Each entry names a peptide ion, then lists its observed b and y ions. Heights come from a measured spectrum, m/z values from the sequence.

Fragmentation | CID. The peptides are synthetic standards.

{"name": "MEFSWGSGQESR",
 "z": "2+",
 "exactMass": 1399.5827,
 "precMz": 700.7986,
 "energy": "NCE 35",
 "data": {"261.090": [10, "b2"], "262.151": [10, "y2"], "391.194": [4, "y3"], "408.159": [13, "b3"], "453.707": [7, "y8^2"], "495.191": [12, "b4"], "497.223": [3, "y9^2"], "519.252": [4, "y4"], "570.757": [68, "y10^2"], "576.274": [15, "y5"], "635.278": [6, "y11^2"], "663.306": [30, "y6"], "681.270": [27, "b5"], "720.327": [100, "y7"], "738.292": [2, "b6"], "825.324": [5, "b7"], "882.345": [2, "b8"], "906.406": [43, "y8"], "993.438": [26, "y9"], "1010.404": [3, "b9"], "1139.446": [5, "b10"], "1140.507": [19, "y10"], "1226.478": [2, "b11"], "1269.549": [1, "y11"]}}

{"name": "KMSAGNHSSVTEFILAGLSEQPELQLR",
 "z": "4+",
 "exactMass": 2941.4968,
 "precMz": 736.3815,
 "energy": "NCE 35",
 "data": {"288.203": [6, "y2"], "378.224": [14, "y6^2"], "416.262": [11, "y3"], "442.253": [4, "y7^2"], "475.233": [1, "b5"], "497.242": [4, "b14^3"], "500.237": [2, "b10^2"], "506.775": [3, "y8^2"], "529.346": [9, "y4"], "534.936": [6, "b15^3"], "550.291": [8, "y9^2"], "558.615": [11, "b16^3"], "577.622": [22, "b17^3"], "589.276": [4, "b6"], "606.833": [7, "y10^2"], "615.283": [38, "b12^2"], "635.344": [6, "y11^2"], "644.328": [27, "b19^3"], "658.388": [9, "y5"], "670.862": [7, "y12^2"], "687.342": [12, "b20^3"], "688.817": [12, "b13^2"], "726.335": [5, "b7"], "727.404": [17, "y13^2"], "730.028": [1, "b21^3"], "745.359": [21, "b14^2"], "755.441": [100, "y6"], "762.379": [2, "b22^3"], "783.946": [3, "y14^2"], "785.417": [4, "y21^3"], "801.901": [34, "b15^2"], "805.393": [14, "b23^3"], "813.367": [2, "b8"], "823.431": [4, "y22^3"], "837.419": [50, "b16^2"], "842.438": [2, "y23^3"], "843.088": [25, "b24^3"], "857.480": [6, "y15^2"], "865.930": [78, "b17^2"], "883.500": [29, "y7"], "885.774": [26, "b25^3"], "895.128": [7, "y25^3"], "900.399": [10, "b9"], "922.002": [3, "y16^2"], "922.472": [71, "b18^2"], "923.469": [21, "b26^3"], "938.808": [4, "y26^3"], "965.988": [30, "b19^2"], "972.525": [3, "y17^2"], "999.468": [3, "b10"], "1012.542": [17, "y8"], "1022.060": [7, "y18^2"], "1030.510": [18, "b20^2"], "1065.576": [2, "y19^2"], "1094.539": [40, "b21^2"], "1099.574": [11, "y9"], "1100.515": [6, "b11"], "1207.586": [5, "b23^2"], "1212.658": [1, "y10"], "1269.680": [2, "y11"], "1328.158": [2, "b25^2"]}}

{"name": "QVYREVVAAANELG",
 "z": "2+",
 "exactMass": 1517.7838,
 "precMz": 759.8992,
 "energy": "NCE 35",
 "data": {"391.198": [1, "b3"], "432.209": [6, "y4"], "437.743": [3, "b7^2"], "473.261": [3, "b8^2"], "503.246": [13, "y5"], "508.780": [3, "b9^2"], "544.298": [8, "b10^2"], "547.299": [3, "b4"], "564.804": [3, "y11^2"], "574.283": [9, "y6"], "601.320": [7, "b11^2"], "645.320": [20, "y7"], "646.336": [13, "y12^2"], "665.841": [100, "b12^2"], "676.341": [9, "b5"], "695.870": [9, "y13^2"], "722.383": [45, "b13^2"], "744.389": [11, "y8"], "775.410": [14, "b6"], "843.457": [12, "y9"], "874.478": [31, "b7"], "945.515": [26, "b8"], "972.500": [4, "y10"], "1016.552": [37, "b9"], "1087.589": [23, "b10"], "1128.601": [2, "y11"], "1201.632": [3, "b11"], "1330.675": [3, "b12"]}}

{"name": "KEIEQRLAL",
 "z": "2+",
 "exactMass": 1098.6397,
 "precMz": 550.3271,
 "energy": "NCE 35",
 "data": {"203.139": [3, "y2"], "250.639": [1, "b4^2"], "258.145": [12, "b2"], "314.669": [1, "b5^2"], "316.223": [2, "y3"], "371.229": [12, "b3"], "392.719": [10, "b6^2"], "421.758": [3, "y7^2"], "449.261": [25, "b7^2"], "472.324": [19, "y4"], "484.780": [98, "b8^2"], "486.280": [4, "y8^2"], "500.271": [24, "b4"], "600.383": [56, "y5"], "628.330": [2, "b5"], "729.425": [51, "y6"], "784.431": [8, "b6"], "842.509": [100, "y7"], "897.515": [6, "b7"], "968.552": [2, "b8"], "971.552": [84, "y8"]}}